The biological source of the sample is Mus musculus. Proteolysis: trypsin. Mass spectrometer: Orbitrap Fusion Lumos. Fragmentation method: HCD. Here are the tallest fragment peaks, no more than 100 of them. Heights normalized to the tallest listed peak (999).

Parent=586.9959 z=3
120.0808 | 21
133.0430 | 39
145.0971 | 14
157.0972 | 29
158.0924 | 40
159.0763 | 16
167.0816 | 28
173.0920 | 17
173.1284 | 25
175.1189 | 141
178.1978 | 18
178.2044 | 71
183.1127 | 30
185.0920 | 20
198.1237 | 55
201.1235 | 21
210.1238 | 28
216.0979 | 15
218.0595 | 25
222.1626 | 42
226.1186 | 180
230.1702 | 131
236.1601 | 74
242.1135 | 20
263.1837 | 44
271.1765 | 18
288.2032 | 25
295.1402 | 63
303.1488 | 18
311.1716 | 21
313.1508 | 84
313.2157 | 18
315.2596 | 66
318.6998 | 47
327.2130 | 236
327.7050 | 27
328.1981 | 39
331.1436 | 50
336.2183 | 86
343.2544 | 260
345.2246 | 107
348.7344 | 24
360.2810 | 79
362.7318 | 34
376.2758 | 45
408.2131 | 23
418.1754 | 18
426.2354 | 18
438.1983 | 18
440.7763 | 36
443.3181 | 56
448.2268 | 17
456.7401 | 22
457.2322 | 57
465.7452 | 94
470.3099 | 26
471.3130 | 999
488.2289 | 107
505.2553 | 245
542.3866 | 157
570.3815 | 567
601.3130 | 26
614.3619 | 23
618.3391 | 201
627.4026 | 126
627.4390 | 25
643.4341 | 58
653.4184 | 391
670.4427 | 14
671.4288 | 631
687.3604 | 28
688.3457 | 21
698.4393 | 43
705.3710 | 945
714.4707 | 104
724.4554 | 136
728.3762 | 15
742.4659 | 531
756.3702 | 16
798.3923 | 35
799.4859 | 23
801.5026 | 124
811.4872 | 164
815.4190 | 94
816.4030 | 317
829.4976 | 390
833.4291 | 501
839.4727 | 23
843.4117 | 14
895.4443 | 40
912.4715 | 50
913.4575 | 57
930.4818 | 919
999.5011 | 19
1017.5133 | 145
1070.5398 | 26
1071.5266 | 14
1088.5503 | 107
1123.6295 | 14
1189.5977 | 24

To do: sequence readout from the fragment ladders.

The uncharged mass of the precursor at m/z 586.9959 (3+) is 1757.966 Da.

Reading the y ions from the C-terminus, with water plus a proton (19.018) as the start:
y1 175.1189: +156.1011 = R
y2 288.2032: +113.0843 = L/I
y3 345.2246: +57.0214 = G
y4 505.2553: +160.0307 = C(+57.02)
y5 618.3391: +113.0838 = L/I
y6 705.3710: +87.0319 = S
y7 833.4291: +128.0581 = Q
y8 930.4818: +97.0527 = P
y9 1017.5133: +87.0315 = S
y10 1088.5503: +71.0370 = A
y11 1189.5977: +101.0474 = T
End of the y ladder to MH+: 569.38 = residues left unassigned

The b series is read from the N-terminus and starts from a proton (1.007):
b1 343.2544: +342.2471 = L/I with the terminal +229.16
b2 471.3130: +128.0586 = Q
b3 570.3815: +99.0685 = V
b4 671.4288: +101.0473 = T
b5 742.4659: +71.0371 = A
b6 829.4976: +87.0317 = S

The match is the peptide (+229.16)-LQVTASPQSLC(+57.02)GLR. Its calculated mass is 1757.966 Da. These steps cannot tell L from I.

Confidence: very strong
Marked peaks: 133.0430 -> imm C(cam), 145.0971 -> int TA-CO, 157.0972 -> int SP-CO, 158.0924 -> y1-NH3, 159.0763 -> int AS, 167.0816 -> int SP-H2O, 173.0920 -> int TA, 173.1284 -> int VT-CO, 175.1189 -> y1, 183.1127 -> int VT-H2O, 185.0920 -> int SP, 198.1237 -> int PQ-CO, 201.1235 -> int VT, 216.0979 -> int QS, 218.0595 -> int C(+57.02)G, 226.1186 -> int PQ, 230.1702 -> whole tag, 271.1765 -> y2-NH3, 288.2032 -> y2, 295.1402 -> int SPQ-H2O, 313.1508 -> int SPQ, 315.2596 -> a1, 327.2130 -> y3-H2O, 328.1981 -> y3-NH3, 331.1436 -> int LC(+57.02)G, 343.2544 -> b1, 345.2246 -> y3, 408.2131 -> y7-H2O²⁺, 418.1754 -> int SLC(+57.02)G, 426.2354 -> int PQSL, 443.3181 -> a2, 456.7401 -> y8-H2O²⁺, 457.2322 -> y8-NH3²⁺, 465.7452 -> y8²⁺, 471.3130 -> b2, 488.2289 -> y4-NH3, 505.2553 -> y4, 542.3866 -> a3, 570.3815 -> b3, 601.3130 -> y5-NH3, 618.3391 -> y5, 643.4341 -> a4, 653.4184 -> b4-H2O, 671.4288 -> b4, 687.3604 -> y6-H2O, 688.3457 -> y6-NH3, 705.3710 -> y6, 714.4707 -> a5, 724.4554 -> b5-H2O, 742.4659 -> b5, 801.5026 -> a6, 811.4872 -> b6-H2O, 815.4190 -> y7-H2O, 816.4030 -> y7-NH3, 829.4976 -> b6, 833.4291 -> y7, 912.4715 -> y8-H2O, 913.4575 -> y8-NH3, 930.4818 -> y8, 999.5011 -> y9-H2O, 1017.5133 -> y9, 1070.5398 -> y10-H2O, 1071.5266 -> y10-NH3, 1088.5503 -> y10, 1123.6295 -> b9-H2O, 1189.5977 -> y11